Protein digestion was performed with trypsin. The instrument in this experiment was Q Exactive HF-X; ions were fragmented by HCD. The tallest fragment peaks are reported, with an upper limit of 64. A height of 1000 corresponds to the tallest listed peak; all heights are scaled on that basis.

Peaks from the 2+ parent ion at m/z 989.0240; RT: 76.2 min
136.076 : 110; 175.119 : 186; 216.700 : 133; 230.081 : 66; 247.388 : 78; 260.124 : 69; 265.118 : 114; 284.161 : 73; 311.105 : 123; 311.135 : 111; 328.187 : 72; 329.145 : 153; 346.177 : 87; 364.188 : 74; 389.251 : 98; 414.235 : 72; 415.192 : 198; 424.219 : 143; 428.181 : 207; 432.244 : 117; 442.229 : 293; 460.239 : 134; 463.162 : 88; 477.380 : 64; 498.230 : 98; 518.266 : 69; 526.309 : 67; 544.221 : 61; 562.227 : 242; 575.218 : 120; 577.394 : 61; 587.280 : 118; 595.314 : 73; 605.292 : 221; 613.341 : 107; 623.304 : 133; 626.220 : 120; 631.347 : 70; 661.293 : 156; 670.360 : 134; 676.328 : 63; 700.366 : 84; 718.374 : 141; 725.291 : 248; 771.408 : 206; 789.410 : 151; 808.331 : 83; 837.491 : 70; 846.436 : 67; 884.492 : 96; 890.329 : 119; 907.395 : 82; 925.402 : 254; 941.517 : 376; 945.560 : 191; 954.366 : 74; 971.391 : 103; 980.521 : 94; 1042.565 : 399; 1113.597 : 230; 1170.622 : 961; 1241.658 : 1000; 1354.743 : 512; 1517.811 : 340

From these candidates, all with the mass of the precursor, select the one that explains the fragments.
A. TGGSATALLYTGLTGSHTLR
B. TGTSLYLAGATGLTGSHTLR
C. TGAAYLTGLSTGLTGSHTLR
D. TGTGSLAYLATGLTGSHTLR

Best fit: B

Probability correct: 99%
Peak annotations: 136.076 (imm(Y)), 175.119 (y1), 260.124 (b3), 329.145 (b4-H2O), 346.177 (SLY-H2O internal), 364.188 (SLY internal), 389.251 (y3), 432.244 (a5), 442.229 (b5-H2O), 460.239 (b5), 526.309 (y4), 605.292 (b6-H2O), 613.341 (y5), 623.304 (b6), 670.360 (y6), 718.374 (b7-H2O), 771.408 (y7), 789.410 (b8-H2O), 846.436 (b9-H2O), 884.492 (y8), 941.517 (y9), 1042.565 (y10), 1113.597 (y11), 1170.622 (y12), 1241.658 (y13), 1354.743 (y14), 1517.811 (y15)